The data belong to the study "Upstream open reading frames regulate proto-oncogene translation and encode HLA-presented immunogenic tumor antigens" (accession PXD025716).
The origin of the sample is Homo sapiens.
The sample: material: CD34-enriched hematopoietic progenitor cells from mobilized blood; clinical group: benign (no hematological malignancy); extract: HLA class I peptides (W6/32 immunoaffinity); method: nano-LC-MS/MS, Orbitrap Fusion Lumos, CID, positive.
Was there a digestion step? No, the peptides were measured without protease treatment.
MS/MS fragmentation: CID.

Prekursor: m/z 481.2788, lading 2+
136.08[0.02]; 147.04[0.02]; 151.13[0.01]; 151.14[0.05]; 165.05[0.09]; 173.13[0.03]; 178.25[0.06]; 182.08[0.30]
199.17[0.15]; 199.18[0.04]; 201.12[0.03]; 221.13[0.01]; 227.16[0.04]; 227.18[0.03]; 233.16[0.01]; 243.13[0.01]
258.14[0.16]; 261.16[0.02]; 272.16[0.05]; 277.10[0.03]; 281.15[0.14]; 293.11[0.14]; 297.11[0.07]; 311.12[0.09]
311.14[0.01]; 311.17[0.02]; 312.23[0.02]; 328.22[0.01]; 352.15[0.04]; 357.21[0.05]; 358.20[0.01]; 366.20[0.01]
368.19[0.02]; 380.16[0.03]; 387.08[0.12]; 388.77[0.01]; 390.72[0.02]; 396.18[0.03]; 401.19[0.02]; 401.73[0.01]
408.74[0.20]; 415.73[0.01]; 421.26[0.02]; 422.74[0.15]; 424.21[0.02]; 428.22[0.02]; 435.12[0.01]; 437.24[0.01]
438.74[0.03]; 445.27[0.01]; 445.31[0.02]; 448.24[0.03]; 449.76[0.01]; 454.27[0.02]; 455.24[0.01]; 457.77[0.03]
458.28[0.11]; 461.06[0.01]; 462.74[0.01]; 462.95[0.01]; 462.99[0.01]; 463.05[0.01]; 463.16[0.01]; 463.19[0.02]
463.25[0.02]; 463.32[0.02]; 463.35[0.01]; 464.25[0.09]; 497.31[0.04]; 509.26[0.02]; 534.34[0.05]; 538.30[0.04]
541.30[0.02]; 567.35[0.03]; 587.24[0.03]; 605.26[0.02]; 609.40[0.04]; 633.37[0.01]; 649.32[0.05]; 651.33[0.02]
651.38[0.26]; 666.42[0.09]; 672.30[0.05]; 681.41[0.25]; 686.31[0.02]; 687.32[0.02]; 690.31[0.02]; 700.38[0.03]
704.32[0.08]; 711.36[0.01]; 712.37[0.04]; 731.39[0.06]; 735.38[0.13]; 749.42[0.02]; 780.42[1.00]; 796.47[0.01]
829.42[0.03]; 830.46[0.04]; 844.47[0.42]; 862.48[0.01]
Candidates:
  LLGHIFYV - 99%
PTMs: none
Calculated monoisotopic mass: 960.5433 Da
Mass error: -0.3 ppm
Share of listed intensity explained: 22%
Bonds covered: 5 of 7
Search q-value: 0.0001
From protein: MAU2 chromatid cohesion factor homolog (MAU2, Q9Y6X3)
Location: 504-511
Species: Homo sapiens
Observed mass: 960.543 Da
Residues the ladder does not order: G3-H4
Assignments: 136.08 = imm. Y; 199.18 = a2; 227.18 = b2; 281.15 = y2; 368.19 = y6 2+; 421.26 = b4; 422.74 = b7 2+; 428.22 = y3; 455.24 = internal-GHIF; 534.34 = b5; 541.30 = y4; 681.41 = b6; 735.38 = y6; 844.47 = b7
Probably co-isolated: NPVGGLLEY [z=2] - 182.08 = y1; 311.12 = y2; 311.17 = b3; 424.21 = y3; 538.30 = b6; 651.33 = y6; 651.38 = b7; 780.42 = b8